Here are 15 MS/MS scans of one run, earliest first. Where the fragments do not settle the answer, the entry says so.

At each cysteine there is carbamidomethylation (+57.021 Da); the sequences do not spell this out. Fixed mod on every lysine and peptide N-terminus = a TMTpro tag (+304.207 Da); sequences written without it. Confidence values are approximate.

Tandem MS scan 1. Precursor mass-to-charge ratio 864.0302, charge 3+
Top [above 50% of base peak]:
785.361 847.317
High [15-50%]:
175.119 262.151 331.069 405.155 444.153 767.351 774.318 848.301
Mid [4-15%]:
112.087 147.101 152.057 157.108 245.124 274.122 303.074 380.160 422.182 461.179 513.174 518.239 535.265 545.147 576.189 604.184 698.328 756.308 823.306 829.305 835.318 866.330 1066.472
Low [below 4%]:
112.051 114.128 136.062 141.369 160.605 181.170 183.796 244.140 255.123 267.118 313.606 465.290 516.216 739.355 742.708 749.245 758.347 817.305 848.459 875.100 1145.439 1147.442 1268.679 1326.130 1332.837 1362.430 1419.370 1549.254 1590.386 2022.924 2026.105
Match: unassigned
Observed mass: 2589.069 Da

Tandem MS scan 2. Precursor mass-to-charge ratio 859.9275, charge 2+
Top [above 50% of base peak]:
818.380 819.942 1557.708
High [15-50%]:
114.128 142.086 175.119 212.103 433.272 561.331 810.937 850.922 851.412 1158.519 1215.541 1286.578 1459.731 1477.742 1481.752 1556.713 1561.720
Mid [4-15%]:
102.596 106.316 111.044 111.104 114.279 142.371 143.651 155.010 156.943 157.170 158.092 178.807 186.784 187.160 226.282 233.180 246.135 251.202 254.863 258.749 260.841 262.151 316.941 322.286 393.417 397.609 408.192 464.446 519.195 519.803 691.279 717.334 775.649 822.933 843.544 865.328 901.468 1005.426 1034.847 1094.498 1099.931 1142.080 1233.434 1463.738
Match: QAGPQDTVVY[Phospho]TR (0.99)
Precursor error: +2.5 ppm
Observed mass: 1717.840 Da
Residues the ladder does not order: P4-D6, Y10-T11
Assigned peaks: {"818.380": "y(6)", "561.331": "b(3)", "175.119": "y(1)", "1286.578": "y(11)", "1215.541": "y(10)", "433.272": "b(1)", "851.412": "parent-NH3++", "1158.519": "y(9)", "810.937": "parent-H3PO4++", "850.922": "parent-H2O++", "519.195": "y(3)", "901.468": "b(6)", "717.334": "y(5)", "158.092": "y(1)-NH3"}

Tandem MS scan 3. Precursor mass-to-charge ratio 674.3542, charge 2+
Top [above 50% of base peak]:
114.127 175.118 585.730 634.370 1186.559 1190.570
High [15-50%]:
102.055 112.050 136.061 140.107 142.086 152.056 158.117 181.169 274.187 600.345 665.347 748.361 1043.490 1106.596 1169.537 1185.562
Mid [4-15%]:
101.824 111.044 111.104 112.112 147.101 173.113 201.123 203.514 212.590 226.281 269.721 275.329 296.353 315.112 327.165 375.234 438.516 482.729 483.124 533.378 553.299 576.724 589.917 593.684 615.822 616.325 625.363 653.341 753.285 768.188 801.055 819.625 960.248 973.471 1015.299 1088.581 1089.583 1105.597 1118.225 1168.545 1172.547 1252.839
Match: SY[Phospho]LPQTVR (0.90)
Precursor error: +1.4 ppm
Observed mass: 1346.694 Da
Residues the ladder does not order: S1-L3, P4-Q5
Assigned peaks: {"175.118": "y(1)", "748.361": "b(3)", "600.345": "y(5)", "665.347": "parent-H2O++", "274.187": "y(2)", "973.471": "b(5)", "375.234": "y(3)", "625.363": "parent-H3PO4++"}

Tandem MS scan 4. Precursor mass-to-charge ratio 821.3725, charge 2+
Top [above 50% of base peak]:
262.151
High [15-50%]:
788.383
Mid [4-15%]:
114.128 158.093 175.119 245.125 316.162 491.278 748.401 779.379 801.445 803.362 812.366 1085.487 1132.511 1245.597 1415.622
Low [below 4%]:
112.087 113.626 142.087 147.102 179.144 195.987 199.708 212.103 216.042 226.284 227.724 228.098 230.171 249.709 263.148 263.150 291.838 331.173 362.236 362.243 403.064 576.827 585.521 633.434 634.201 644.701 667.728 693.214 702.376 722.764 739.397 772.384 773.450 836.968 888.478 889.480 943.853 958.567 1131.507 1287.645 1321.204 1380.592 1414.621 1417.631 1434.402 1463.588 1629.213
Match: GT[Phospho]QADLS[Phospho]SRSR (0.35); else GTQADLS[Phospho]S[Phospho]RSR (0.35); else GT[Phospho]QADLSS[Phospho]RSR (0.20)
These differ only in where the modification sits.
Observed mass: 1640.730 Da
Assigned peaks under the best match: {"262.151": "y(2)", "175.119": "y(1)", "812.366": "parent-H2O++", "245.125": "y(2)-NH3", "158.093": "y(1)-NH3", "362.236": "b(1)", "331.173": "int SRS", "1380.592": "b(9)", "112.087": "imm(R-NH3)", "772.384": "parent-H3PO4++"}

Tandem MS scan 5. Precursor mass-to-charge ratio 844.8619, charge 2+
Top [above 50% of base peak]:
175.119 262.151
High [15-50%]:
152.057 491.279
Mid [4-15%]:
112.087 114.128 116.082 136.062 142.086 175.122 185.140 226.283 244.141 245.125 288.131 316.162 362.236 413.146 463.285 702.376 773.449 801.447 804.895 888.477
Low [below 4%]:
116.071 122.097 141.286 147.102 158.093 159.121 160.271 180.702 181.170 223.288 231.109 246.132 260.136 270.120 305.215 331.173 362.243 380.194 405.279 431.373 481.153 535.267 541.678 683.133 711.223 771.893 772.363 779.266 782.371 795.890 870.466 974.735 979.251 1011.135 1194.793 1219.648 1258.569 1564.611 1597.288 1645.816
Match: not identified
Observed mass: 1687.709 Da

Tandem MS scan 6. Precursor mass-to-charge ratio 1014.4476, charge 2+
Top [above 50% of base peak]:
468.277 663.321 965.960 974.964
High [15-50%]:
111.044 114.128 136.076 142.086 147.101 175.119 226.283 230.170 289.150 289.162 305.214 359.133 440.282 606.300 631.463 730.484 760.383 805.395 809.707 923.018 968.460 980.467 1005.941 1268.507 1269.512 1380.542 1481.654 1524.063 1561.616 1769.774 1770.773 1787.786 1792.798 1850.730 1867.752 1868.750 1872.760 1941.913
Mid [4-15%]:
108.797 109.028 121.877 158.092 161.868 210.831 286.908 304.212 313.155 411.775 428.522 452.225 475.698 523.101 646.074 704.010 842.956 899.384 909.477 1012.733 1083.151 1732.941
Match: YYEGYY[Phospho]AAGPGYGGR (0.70); else YYEGY[Phospho]YAAGPGYGGR (0.25)
These differ only in where the modification sits.
Observed mass: 2026.881 Da
Assigned peaks under the best match: {"663.321": "y(7)", "468.277": "b(1)", "606.300": "y(6)", "289.162": "y(3)", "175.119": "y(1)", "305.214": "cleaved tag", "980.467": "b(5)", "440.282": "a(1)", "760.383": "b(3)", "805.395": "y(9)", "1268.507": "y(12)", "136.076": "imm(Y)", "1005.941": "parent-NH3++", "452.225": "y(4)", "158.092": "y(1)-NH3"}

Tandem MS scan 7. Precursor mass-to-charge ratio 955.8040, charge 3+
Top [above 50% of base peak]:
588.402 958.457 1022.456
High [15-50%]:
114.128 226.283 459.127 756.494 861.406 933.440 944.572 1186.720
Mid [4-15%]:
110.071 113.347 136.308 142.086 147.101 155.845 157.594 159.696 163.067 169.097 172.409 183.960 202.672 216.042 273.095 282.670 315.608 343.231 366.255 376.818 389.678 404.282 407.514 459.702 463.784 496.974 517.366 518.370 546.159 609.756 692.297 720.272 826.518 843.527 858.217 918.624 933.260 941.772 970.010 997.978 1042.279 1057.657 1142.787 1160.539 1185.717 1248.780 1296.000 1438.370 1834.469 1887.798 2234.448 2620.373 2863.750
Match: VLAPASTLQSSY[Phospho]QIPTENSM[Oxidation]TAR (0.85)
Precursor error: -1.7 ppm
Observed mass: 2864.390 Da
Residues the ladder does not order: P4-A5, S10-I14, P15-R23
Assigned peaks: {"1022.456": "y(9)", "958.457": "y(9)-CH4SO", "588.402": "b(3)", "756.494": "b(5)", "944.572": "b(7)", "459.127": "int SY[Phospho]Q", "861.406": "y(8)-CH4SO", "546.159": "int QSSY[Phospho]", "1057.657": "b(8)", "216.042": "imm(Y(ph))", "404.282": "b(1)", "843.527": "b(6)", "1185.717": "b(9)", "517.366": "b(2)"}

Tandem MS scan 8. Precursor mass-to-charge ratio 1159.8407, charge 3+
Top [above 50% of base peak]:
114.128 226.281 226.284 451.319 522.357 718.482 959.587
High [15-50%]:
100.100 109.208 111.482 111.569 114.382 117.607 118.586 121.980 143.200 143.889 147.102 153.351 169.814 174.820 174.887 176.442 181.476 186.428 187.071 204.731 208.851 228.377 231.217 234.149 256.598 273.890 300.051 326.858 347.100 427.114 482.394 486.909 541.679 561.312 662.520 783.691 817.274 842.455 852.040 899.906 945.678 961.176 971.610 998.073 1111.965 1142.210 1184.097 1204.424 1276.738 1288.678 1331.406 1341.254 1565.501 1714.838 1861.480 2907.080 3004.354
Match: CSPSGDSEGGEY[Phospho]CSILDCCPGSPVAK (0.40); else CS[Phospho]PSGDSEGGEYCSILDCCPGSPVAK (0.15)
These differ only in where the modification sits.
Observed mass: 3476.500 Da
Assigned peaks under the best match: {"522.357": "y(2)", "718.482": "y(4)", "451.319": "y(1)", "959.587": "y(7)", "1111.965": "y(16)-NH3++"}

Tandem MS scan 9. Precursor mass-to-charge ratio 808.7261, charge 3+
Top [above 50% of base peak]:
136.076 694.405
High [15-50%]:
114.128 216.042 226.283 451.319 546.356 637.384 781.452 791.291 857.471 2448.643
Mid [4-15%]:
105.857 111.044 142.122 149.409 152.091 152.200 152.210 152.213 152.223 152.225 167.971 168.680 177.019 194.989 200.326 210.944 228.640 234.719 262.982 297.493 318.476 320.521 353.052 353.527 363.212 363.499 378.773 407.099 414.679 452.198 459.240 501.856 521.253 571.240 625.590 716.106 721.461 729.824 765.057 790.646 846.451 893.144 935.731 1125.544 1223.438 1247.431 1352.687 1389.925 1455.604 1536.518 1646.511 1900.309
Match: IQNTGDY[Phospho]YDLYGGEK (0.55); else IQNTGDYY[Phospho]DLYGGEK (0.30)
These differ only in where the modification sits.
Observed mass: 2423.156 Da
Assigned peaks under the best match: {"136.076": "imm(Y)", "694.405": "y(4)", "451.319": "y(1)", "216.042": "imm(Y(ph))", "857.471": "y(5)", "546.356": "b(2)", "637.384": "y(3)"}

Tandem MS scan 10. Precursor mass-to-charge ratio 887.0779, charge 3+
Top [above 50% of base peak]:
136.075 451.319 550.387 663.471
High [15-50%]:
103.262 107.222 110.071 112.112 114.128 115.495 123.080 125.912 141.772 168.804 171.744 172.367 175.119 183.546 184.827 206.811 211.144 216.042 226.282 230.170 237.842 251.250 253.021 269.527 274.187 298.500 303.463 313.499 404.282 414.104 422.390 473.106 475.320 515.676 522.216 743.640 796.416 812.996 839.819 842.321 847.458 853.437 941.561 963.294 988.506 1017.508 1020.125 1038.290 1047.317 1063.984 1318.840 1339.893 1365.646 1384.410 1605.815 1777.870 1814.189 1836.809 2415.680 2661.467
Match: VYNDGY[Phospho]DDDNYDYIVK (0.45); else VYNDGYDDDNY[Phospho]DYIVK (0.45)
These differ only in where the modification sits.
Observed mass: 2658.212 Da
Assigned peaks under the best match: {"136.075": "imm(Y)", "550.387": "y(2)", "451.319": "y(1)", "663.471": "y(3)", "853.437": "b(5)", "404.282": "b(1)", "796.416": "b(4)", "216.042": "imm(Y(ph))", "941.561": "y(5)"}

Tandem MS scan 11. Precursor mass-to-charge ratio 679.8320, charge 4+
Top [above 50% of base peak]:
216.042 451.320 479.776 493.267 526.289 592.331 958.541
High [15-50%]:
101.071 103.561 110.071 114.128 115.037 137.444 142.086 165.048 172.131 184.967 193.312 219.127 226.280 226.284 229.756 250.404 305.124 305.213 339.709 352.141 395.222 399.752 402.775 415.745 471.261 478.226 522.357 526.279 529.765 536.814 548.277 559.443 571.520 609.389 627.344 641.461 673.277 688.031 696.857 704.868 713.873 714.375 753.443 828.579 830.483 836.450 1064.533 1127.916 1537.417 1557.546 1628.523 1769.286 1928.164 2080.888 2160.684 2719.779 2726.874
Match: FIHQQPQSSS[Phospho]PVY[Phospho]GSSAK (0.65); else FIHQQPQSS[Phospho]SPVY[Phospho]GSSAK (0.20); else FIHQQPQS[Phospho]SSPVY[Phospho]GSSAK (0.10)
These differ only in where the modification sits.
Observed mass: 2715.299 Da
Assigned peaks under the best match: {"216.042": "imm(Y(ph))", "592.331": "b(7)++", "451.320": "y(1)", "479.776": "b(5)++", "958.541": "b(5)", "830.483": "b(4)", "609.389": "y(3)", "110.071": "imm(H)", "753.443": "y(5)", "415.745": "b(4)++", "522.357": "y(2)", "339.709": "y(4)-H2O++", "305.213": "cleaved tag", "713.873": "b(10)-H3PO4++", "548.277": "y(7)++", "471.261": "b(5)-NH3++", "101.071": "imm(Q)"}

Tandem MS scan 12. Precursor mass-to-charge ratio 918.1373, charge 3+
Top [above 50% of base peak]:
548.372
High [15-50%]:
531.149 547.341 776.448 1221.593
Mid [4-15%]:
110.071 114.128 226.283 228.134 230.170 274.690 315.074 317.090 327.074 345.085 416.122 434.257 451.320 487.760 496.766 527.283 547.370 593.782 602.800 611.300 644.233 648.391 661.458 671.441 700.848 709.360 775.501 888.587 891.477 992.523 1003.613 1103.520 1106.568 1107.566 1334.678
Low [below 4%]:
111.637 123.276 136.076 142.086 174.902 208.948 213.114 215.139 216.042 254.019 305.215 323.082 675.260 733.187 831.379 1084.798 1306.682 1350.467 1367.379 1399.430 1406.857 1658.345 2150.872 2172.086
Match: EITQDTNDITY[Phospho]ADLNLPK (0.70); else EITQDTNDIT[Phospho]YADLNLPK (0.30)
These differ only in where the modification sits.
Observed mass: 2751.390 Da
Assigned peaks under the best match: {"548.372": "y(2)", "1221.593": "b(8)", "776.448": "b(4)", "547.341": "b(2)", "531.149": "int TY[Phospho]AD", "345.085": "int TY[Phospho]", "1334.678": "b(9)", "891.477": "b(5)", "648.391": "b(3)", "661.458": "y(3)", "451.320": "y(1)", "992.523": "b(6)", "327.074": "int TY[Phospho]-H2O", "434.257": "b(1)", "228.134": "int LN", "274.690": "y(2)++", "775.501": "y(4)", "1107.566": "b(7) 13C", "315.074": "int Y[Phospho]A", "416.122": "int TY[Phospho]A", "888.587": "y(5)", "1003.613": "y(6)", "1106.568": "b(7)", "317.090": "int TY[Phospho]-CO", "136.076": "imm(Y)", "305.215": "cleaved tag", "215.139": "int IT", "216.042": "imm(Y(ph))", "1306.682": "a(9)"}

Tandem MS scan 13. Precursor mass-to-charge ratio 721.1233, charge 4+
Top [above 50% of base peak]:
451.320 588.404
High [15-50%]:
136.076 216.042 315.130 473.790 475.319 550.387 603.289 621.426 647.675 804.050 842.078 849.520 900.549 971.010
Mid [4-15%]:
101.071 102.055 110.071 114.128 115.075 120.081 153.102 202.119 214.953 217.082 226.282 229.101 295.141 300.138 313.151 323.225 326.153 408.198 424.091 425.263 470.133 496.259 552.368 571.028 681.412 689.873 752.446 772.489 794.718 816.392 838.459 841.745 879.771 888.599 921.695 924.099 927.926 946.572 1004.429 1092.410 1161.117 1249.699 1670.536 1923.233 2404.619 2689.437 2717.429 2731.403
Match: GLLPSQY[Phospho]GQEVYDTPPMAVK (0.55); else GLLPSQYGQEVY[Phospho]DTPPMAVK (0.30)
These differ only in where the modification sits.
Observed mass: 2880.464 Da
Assigned peaks under the best match: {"588.404": "b(3)", "451.320": "y(1)", "473.790": "y(6)++", "136.076": "imm(Y)", "475.319": "b(2)", "550.387": "y(2)", "216.042": "imm(Y(ph))", "621.426": "y(3)", "900.549": "b(6)", "849.520": "y(5)", "315.130": "int GQE", "300.138": "int PMA", "772.489": "b(5)", "425.263": "y(5)++", "229.101": "int PM", "101.071": "imm(Q)", "946.572": "y(6)", "326.153": "int PPM", "496.259": "int PPMAV", "295.141": "int PSQ-H2O", "217.082": "int DT", "313.151": "int PSQ", "102.055": "imm(E)"}

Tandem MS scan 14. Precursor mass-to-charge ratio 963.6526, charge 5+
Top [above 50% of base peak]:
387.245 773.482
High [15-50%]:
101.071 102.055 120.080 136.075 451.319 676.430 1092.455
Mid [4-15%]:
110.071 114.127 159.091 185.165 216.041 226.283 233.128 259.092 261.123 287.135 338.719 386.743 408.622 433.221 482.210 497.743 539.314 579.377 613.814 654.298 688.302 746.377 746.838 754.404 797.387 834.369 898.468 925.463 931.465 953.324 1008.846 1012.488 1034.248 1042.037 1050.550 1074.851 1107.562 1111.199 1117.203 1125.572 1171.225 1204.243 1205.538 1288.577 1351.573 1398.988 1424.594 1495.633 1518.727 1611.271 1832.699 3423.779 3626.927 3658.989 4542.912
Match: AYS[Phospho]QEEITQGFEETGDTLYAPY[Phospho]STHFQLQNQPPQK (0.20); else AYS[Phospho]QEEITQGFEETGDTLY[Phospho]APYSTHFQLQNQPPQK (0.20); else AYS[Phospho]QEEITQGFEETGDTLYAPYST[Phospho]HFQLQNQPPQK (0.10)
These differ only in where the modification sits.
Observed mass: 4813.227 Da
Assigned peaks under the best match: {"387.245": "y(4)++", "773.482": "y(4)", "676.430": "y(3)", "1092.455": "b(6)", "120.080": "imm(F)", "101.071": "imm(Q)", "136.075": "imm(Y)", "102.055": "imm(E)", "451.319": "y(1)", "338.719": "y(3)++", "259.092": "int EE", "1205.538": "b(7)", "834.369": "b(4)", "539.314": "b(2)", "110.071": "imm(H)", "1288.577": "b(8)-H2O", "287.135": "int TQG", "1107.562": "b(7)-H3PO4", "688.302": "b(3)-H2O", "216.041": "imm(Y(ph))", "579.377": "y(2)"}

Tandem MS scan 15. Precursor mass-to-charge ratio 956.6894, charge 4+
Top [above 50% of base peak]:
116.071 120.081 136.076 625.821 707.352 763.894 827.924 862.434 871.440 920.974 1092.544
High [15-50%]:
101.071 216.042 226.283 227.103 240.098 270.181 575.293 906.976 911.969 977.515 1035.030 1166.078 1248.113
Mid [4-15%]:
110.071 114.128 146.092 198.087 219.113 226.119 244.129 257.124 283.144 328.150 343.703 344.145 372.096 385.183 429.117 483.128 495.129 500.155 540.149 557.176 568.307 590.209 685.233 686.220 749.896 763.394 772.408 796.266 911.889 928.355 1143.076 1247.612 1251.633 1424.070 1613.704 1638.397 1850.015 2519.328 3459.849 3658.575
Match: AEERPTFDYLQSVLDDFYTATEGQY[Phospho]QQQP (0.95)
Precursor error: +0.6 ppm
Observed mass: 3822.728 Da
Residues the ladder does not order: A1-F7, T19-E22, G23-Q27
Assigned peaks: {"871.440": "b(12)++", "116.071": "y(1)", "862.434": "b(12)-H2O++", "763.894": "b(10)++", "920.974": "b(13)++", "625.821": "b(8)++", "827.924": "b(11)++", "136.076": "imm(Y)", "1092.544": "b(16)++", "707.352": "b(9)++", "120.081": "imm(F)", "911.969": "b(13)-H2O++", "101.071": "imm(Q)", "977.515": "b(14)++", "1166.078": "b(17)++", "1035.030": "b(15)++", "227.103": "y(2)-NH3", "216.042": "imm(Y(ph))", "1248.113": "b(18)++ 13C", "557.176": "int GQY[Phospho]Q", "372.096": "int QY[Phospho]", "257.124": "int QQ", "226.119": "y(2)-H2O", "344.145": "int LDD", "429.117": "int GQY[Phospho]", "500.155": "int QY[Phospho]Q", "928.355": "y(7)", "1247.612": "b(18)++", "385.183": "int QQQ", "568.307": "b(7)++", "244.129": "y(2)"}

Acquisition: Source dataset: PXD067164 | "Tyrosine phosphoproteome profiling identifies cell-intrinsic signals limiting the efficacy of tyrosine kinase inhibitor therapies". Species of origin: Homo sapiens. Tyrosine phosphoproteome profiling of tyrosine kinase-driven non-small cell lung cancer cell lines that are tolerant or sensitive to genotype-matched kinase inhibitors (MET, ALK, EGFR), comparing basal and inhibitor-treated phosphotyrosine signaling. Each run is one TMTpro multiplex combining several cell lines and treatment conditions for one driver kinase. Sample details: material: cultured cancer cells; medium: RPMI-1640 with 10% FBS; extract: phosphotyrosine peptide immunoprecipitation then Fe-NTA enrichment. The digesting enzyme was trypsin. Fragmentation by HCD; spectra measured on Orbitrap Exploris 480.